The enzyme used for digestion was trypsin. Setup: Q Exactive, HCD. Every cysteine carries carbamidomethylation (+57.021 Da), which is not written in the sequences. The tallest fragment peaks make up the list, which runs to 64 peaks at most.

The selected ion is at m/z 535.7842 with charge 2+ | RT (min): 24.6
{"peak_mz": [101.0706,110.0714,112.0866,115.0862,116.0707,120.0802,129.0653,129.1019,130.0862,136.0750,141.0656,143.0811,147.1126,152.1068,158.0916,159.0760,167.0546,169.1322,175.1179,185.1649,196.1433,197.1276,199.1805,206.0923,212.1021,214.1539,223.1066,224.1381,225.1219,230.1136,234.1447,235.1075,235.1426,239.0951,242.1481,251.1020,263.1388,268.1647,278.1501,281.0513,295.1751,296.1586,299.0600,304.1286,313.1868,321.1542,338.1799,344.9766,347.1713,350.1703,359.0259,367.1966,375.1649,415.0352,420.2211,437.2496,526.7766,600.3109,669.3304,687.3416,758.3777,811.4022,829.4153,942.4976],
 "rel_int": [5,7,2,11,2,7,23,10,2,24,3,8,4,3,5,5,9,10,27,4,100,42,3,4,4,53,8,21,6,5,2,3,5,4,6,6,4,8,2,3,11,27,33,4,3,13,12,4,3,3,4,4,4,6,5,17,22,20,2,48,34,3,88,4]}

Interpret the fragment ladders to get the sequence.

Precursor (2+) at m/z 535.7842: neutral mass 1069.554 Da.

y series | from C-terminus | start H2O + H+ (19.018):
y1 175.1179: +156.1001 = R
y2 338.1799: +163.0620 = Y
y3 437.2496: +99.0697 = V
y4 600.3109: +163.0613 = Y
y5 687.3416: +87.0307 = S
y6 758.3777: +71.0361 = A
y7 829.4153: +71.0376 = A
y8 942.4976: +113.0823 = L/I
From the last y ion to the whole peptide (MH+): 128.06 = Q

Stepping through the b ions from the N-terminus, beginning from a proton (1.007):
b2 242.1481: +241.1408 = a gap, perhaps L/I + Q
b3 313.1868: +71.0387 = A

The spectrum matches QIAASYVYR, whose calculated mass is 1069.556 Da. The steps do not tell L from I, so the letters chosen there are not shown by the ladders.

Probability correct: 0.99
Ion assignments:
101.0706 a1
112.0866 imm(R-NH3)
115.0862 internal-AA-CO
136.0750 imm(Y)
141.0656 internal-AS-H2O
143.0811 internal-AA
158.0916 y1-NH3
159.0760 internal-AS
175.1179 y1
212.1021 internal-AAS-H2O
214.1539 a2
223.1066 internal-SY-CO
224.1381 b2-H2O
225.1219 b2-NH3
230.1136 internal-AAS
235.1426 internal-YV-CO
242.1481 b2
251.1020 internal-SY
263.1388 internal-YV
295.1751 b3-H2O
296.1586 b3-NH3
313.1868 b3
321.1542 y2-NH3
338.1799 y2
350.1703 internal-SYV
367.1966 b4-NH3
420.2211 y3-NH3
437.2496 y3
526.7766 parent-H2O^2+
600.3109 y4
669.3304 y5-H2O
687.3416 y5
758.3777 y6
811.4022 y7-H2O
829.4153 y7
942.4976 y8